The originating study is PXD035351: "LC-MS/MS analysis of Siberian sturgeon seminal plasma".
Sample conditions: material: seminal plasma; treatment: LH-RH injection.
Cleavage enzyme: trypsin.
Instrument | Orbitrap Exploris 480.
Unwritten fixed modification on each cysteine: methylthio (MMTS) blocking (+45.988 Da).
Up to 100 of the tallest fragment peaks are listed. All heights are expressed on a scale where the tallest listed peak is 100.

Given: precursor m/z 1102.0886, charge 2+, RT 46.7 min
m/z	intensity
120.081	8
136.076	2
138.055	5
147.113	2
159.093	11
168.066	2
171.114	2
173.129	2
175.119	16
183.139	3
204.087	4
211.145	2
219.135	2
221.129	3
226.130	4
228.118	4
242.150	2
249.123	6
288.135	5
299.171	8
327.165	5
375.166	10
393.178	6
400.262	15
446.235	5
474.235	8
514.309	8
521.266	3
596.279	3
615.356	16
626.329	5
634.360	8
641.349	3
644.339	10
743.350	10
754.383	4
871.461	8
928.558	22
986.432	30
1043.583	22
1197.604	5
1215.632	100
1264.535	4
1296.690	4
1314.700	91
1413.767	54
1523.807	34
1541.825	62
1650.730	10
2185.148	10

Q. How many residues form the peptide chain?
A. Number of residues: 21.

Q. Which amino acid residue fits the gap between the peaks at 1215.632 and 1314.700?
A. The two peaks differ by 99.068; this matches valine (V), residue mass 99.068.

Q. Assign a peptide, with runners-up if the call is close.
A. FTGSVGIQVVGDDLTVTNPKR (confident)

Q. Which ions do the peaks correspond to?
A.
mz,ion
175.119,y1
400.262,y3
514.309,y4
615.356,y5
928.558,y8
1043.583,y9
1215.632,y11
1314.700,y12
1413.767,y13
1541.825,y14
249.123,b2
393.178,b4
1296.690,y12-H2O
1523.807,y14-H2O
288.135,b3-H2O
375.166,b4-H2O
474.235,b5-H2O
644.339,b7-H2O
871.461,b9-H2O
221.129,a2
171.114,int(GI)
242.150,int(IQ)
299.171,int(GIQ)
120.081,imm(F)